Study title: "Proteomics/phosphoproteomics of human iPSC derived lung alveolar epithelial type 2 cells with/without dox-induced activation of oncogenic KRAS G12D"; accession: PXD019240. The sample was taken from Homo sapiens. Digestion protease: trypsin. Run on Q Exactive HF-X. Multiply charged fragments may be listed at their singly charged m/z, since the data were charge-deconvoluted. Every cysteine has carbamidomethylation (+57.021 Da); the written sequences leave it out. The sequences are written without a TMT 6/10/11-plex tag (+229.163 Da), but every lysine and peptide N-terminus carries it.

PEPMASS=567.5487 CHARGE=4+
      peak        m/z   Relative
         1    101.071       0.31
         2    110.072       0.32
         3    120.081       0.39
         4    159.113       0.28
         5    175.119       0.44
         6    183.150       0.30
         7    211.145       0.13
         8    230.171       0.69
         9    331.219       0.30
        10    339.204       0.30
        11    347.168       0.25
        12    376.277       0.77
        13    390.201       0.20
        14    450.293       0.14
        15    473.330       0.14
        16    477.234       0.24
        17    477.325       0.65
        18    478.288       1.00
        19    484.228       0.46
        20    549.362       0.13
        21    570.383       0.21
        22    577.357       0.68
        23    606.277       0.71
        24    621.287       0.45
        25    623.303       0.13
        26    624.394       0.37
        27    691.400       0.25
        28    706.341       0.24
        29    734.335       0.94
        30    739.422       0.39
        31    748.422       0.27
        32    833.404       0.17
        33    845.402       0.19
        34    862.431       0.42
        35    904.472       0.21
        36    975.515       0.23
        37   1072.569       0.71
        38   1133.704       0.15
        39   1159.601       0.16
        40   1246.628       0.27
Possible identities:
1) TFVNGSSVSSPIQLHHGDR [0.99]
Mods: only the fixed ones; Chemical formula: C95[13C]4H156N29[15N]O31; Monoisotopic mass: 2266.1657 Da; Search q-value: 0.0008; Neutral mass: 2266.166 Da
What each peak is: {"101.071": "immonium Q", "110.072": "immonium H", "120.081": "immonium F", "175.119": "y1", "183.150": "internal-PI-CO", "211.145": "internal-PI", "230.171": "intact tag", "331.219": "b1", "339.204": "internal-PIQ", "347.168": "y3", "450.293": "a2", "478.288": "b2", "484.228": "y4", "549.362": "a3", "577.357": "b3", "621.287": "y5", "691.400": "b4", "748.422": "b5", "845.402": "y7-NH3", "862.431": "y7", "904.472": "b7-H2O", "975.515": "y8", "1072.569": "y9", "1159.601": "y10", "1246.628": "y11"}